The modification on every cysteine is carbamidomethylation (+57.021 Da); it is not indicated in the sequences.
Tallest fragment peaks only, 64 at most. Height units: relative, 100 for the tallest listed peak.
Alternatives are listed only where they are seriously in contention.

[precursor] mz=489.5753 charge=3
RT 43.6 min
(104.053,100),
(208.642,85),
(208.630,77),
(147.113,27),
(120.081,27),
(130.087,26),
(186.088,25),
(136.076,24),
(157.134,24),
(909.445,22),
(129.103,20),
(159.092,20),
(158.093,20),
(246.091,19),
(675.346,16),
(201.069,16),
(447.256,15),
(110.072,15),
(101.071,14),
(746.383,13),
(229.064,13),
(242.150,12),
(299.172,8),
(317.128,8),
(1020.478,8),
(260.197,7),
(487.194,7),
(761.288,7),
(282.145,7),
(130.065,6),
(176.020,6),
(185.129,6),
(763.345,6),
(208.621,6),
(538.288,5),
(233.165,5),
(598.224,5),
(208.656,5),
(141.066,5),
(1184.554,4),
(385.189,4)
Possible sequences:
1. MNALQYAHDYLK (99%)
Mods: none
Molecular formula: C66H99N17O19S
Monoisotopic mass: 1465.7024 Da
Backbone bonds with an ion: 8 of 11
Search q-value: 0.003
Observed mass: 1465.704 Da
Residues the ladder does not order: M1-N2, L4-Q5, D9-Y10
Explained peaks: 104.053 is imm(M), 147.113 is y1+, 130.087 is y1-NH3+, 186.088 is internal-NA, 136.076 is imm(Y), 157.134 is internal-AL-CO, 909.445 is y7+, 129.103 is y1-H2O+, 158.093 is internal-NA-CO, 246.091 is b2+, 675.346 is y5+, 110.072 is imm(H), 101.071 is imm(Q), 746.383 is y6+, 229.064 is b2-NH3+, 242.150 is internal-LQ, 299.172 is internal-NAL, 317.128 is b3+, 1020.478 is y8-NH3+, 260.197 is y2+, 487.194 is internal-YAHD, 185.129 is internal-AL, 538.288 is y4+

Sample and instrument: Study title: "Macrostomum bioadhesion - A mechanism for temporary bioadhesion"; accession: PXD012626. The sample comes from Macrostomum lignano. Conditions of this sample: strain: DV1; material: tail tissue; extract: deglycosylated. Digestion was done with trypsin. Data were collected with HCD fragmentation on Q Exactive.